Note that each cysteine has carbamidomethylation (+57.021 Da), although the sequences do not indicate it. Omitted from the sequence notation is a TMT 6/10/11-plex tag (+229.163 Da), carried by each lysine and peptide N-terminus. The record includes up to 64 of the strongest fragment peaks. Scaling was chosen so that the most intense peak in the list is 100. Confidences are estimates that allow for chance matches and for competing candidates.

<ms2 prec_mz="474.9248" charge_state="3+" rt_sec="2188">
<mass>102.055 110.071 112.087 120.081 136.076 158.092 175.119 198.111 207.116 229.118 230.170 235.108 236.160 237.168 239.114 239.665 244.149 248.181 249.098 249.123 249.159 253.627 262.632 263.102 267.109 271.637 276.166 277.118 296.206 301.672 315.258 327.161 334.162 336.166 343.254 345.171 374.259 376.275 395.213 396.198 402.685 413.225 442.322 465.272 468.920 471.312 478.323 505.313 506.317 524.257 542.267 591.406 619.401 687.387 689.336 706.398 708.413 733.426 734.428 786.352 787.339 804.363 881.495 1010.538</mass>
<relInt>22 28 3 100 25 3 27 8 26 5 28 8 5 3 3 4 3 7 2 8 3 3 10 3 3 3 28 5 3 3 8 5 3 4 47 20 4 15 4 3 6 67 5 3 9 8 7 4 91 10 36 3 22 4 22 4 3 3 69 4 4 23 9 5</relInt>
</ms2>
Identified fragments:
175.119	y1 +R
276.166	y2 +T
413.225	y3 +H
207.116	y3²⁺
542.267	y4 +E
271.637	y4²⁺
689.336	y5 +F
345.171	y5²⁺
804.363	y6 +D
402.685	y6²⁺
343.254	b1 +L
506.317	b2 +Y
619.401	b3 +I
734.428	b4 +D
881.495	b5 +F
1010.538	b6 +E
158.092	y1-NH3
395.213	y3-H2O
396.198	y3-NH3
198.111	y3-H2O²⁺
524.257	y4-H2O
262.632	y4-H2O²⁺
336.166	y5-H2O²⁺
786.352	y6-H2O
787.339	y6-NH3
315.258	a1
478.323	a2
591.406	a3
468.920	precursor-H2O³⁺
229.118	int ID
235.108	int DF-CO
239.114	int HT
249.098	int EH-H2O
249.123	int FE-CO
263.102	int DF
267.109	int EH
277.118	int FE
102.055	immonium E
110.071	immonium H
112.087	immonium R-NH3
120.081	immonium F
136.076	immonium Y
230.170	whole tag
Leading candidate: LYIDFEHTR, secure
PTMs: only the fixed ones
Bond coverage: 8 of 8
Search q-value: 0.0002
From protein: N-acetylmuramoyl-L-alanine amidase (DQK91_03325, A0A6P1ZKT7)
Position in protein: 262-270
Species: Oceanidesulfovibrio marinus

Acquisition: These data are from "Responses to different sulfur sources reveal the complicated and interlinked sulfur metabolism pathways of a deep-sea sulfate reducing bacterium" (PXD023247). Sample origin: Oceanidesulfovibrio marinus. Sample details: run type: fraction series; strain: CS1; material: cells. The sample was digested using trypsin. The mass spectrometer used was Q Exactive Plus, with HCD as the fragmentation method.